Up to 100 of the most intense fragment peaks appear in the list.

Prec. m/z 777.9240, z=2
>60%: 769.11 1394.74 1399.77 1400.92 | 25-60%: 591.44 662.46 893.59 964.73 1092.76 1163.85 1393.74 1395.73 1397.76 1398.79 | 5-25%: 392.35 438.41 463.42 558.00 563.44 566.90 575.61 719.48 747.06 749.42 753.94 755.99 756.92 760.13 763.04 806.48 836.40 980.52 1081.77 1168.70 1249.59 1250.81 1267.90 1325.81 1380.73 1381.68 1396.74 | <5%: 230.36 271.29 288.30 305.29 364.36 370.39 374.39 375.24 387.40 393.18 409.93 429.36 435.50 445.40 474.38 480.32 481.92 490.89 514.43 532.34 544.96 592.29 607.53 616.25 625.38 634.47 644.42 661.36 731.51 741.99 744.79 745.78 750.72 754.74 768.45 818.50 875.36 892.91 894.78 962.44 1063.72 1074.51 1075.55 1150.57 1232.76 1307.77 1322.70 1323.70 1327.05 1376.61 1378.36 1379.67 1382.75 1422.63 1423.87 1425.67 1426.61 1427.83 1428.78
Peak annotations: 271.29 y2-NH3 | 288.30 y2 | 364.36 a1 | 370.39 y3-NH3 | 387.40 y3 | 392.35 b1 | 393.18 b1 13C | 435.50 a2 | 445.40 b2-H2O | 463.42 b2 | 474.38 y4 | 563.44 a3 | 575.61 y5 | 591.44 b3 | 592.29 b3 13C | 634.47 a4 | 662.46 y6 or b4 | 719.48 y7 | 731.51 b5-H2O | 749.42 b5 | 769.11 prec-H2O++ | 806.48 y8 | 818.50 b6-H2O | 836.40 b6 | 893.59 y9 | 894.78 y9 13C | 964.73 y10 | 980.52 b8 | 1063.72 b9-H2O | 1075.55 y11-NH3 | 1081.77 b9 | 1092.76 y11 | 1150.57 b10-H2O | 1163.85 y12 | 1168.70 b10 | 1250.81 b11-NH3 | 1267.90 b11 | 1380.73 b12 | 1381.68 b12 13C
Top candidate: [TMTpro]-SAQASSGSTSVLR - secure, 99%
Modifications: a TMTpro tag on the N-terminus | Elemental formula: C57[13C]7H112N18[15N]2O24 | Monoisotopic mass: 1553.8334 Da | Mass error: +0.0 ppm | Source protein: RRP12-like protein (RRP12, Q5JTH9) | Taxon: Homo sapiens

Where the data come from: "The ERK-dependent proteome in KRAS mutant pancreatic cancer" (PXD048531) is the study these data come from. This sample is of Homo sapiens origin. Sample conditions: material: cultured cells; health: pancreatic ductal adenocarcinoma (KRAS mutant); extract: total peptides (global proteome); multiplexed conditions: SCH772984 1 uM vs vehicle (DMSO), 1 h and 24 h; fraction: 15. For digestion, trypsin was used. Fragmentation by CID; spectra measured on Orbitrap Fusion Lumos. Fragment m/z values are accurate only to about 0.5.